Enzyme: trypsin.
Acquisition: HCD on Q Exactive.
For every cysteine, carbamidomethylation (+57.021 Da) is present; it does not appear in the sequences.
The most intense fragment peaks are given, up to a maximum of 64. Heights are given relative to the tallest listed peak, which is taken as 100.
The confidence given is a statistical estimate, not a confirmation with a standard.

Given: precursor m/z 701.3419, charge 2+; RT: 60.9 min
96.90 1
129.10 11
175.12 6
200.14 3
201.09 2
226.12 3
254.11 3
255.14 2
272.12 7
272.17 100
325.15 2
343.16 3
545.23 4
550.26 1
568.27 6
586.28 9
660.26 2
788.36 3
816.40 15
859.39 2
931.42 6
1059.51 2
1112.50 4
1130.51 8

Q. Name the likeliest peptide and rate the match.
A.
- EAAAKDPANFDPR, 99%

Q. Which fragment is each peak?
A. 175.12 -> y1, 200.14 -> AK internal, 201.09 -> b2, 254.11 -> b3-H2O, 255.14 -> y2-NH3, 272.12 -> b3, 272.17 -> y2, 325.15 -> b4-H2O, 343.16 -> b4, 545.23 -> PANFD internal, 568.27 -> b6-H2O, 586.28 -> b6, 816.40 -> y7, 931.42 -> y8, 1059.51 -> y9, 1112.50 -> b11-H2O, 1130.51 -> b11

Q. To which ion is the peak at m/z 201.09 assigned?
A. m/z 201.09 is due to b2, that is, the first 2 residues (EA), charge 1+.

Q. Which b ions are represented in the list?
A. b2, b3, b4, b6 and b11.